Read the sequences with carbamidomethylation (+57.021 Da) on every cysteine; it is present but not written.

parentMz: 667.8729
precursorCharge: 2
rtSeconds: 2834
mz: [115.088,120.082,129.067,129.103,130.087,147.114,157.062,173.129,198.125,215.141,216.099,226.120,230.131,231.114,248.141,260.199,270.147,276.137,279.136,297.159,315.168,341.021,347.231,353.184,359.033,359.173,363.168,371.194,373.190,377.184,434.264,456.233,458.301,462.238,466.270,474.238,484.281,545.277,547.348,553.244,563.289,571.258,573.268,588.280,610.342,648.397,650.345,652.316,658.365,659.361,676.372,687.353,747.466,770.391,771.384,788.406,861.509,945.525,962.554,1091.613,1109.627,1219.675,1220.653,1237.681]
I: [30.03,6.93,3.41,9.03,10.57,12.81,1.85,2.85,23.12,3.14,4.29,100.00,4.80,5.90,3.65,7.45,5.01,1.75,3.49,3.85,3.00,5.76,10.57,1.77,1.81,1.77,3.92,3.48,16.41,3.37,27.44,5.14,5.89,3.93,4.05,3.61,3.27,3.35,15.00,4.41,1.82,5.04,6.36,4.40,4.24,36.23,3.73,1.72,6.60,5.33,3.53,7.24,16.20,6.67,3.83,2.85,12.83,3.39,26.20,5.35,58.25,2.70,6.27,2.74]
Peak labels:
- 120.082: imm. F
- 129.103: y1-H2O
- 130.087: y1-NH3
- 147.114: y1
- 198.125: a2
- 215.141: int. TL
- 216.099: int. TN
- 226.120: b2
- 248.141: int. QF-CO
- 260.199: y2
- 276.137: int. QF
- 297.159: int. TNV-H2O
- 315.168: int. TNV
- 347.231: y3
- 359.173: int. QFT-H2O
- 363.168: int. FTN
- 373.190: b3
- 377.184: int. QFT
- 434.264: y4
- 462.238: int. FTNV
- 474.238: b4
- 547.348: y5
- 571.258: b5-NH3
- 588.280: b5
- 610.342: y11-H2O^2
- 648.397: y6
- 659.361: parent-NH3^2
- 687.353: b6
- 747.466: y7
- 770.391: b7-H2O
- 788.406: b7
- 861.509: y8
- 945.525: y9-NH3
- 962.554: y9
- 1091.613: y10-H2O
- 1109.627: y10
- 1219.675: y11-H2O
- 1220.653: y11-NH3
- 1237.681: y11
Candidates:
  PQFTNVTLSSIK - 99%
Mods: none
Formula: C60H99N15O19
Error: +5.3 ppm
Observed mass: 1333.731 Da

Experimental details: Sample organism: Homo sapiens. Acquired with HCD fragmentation.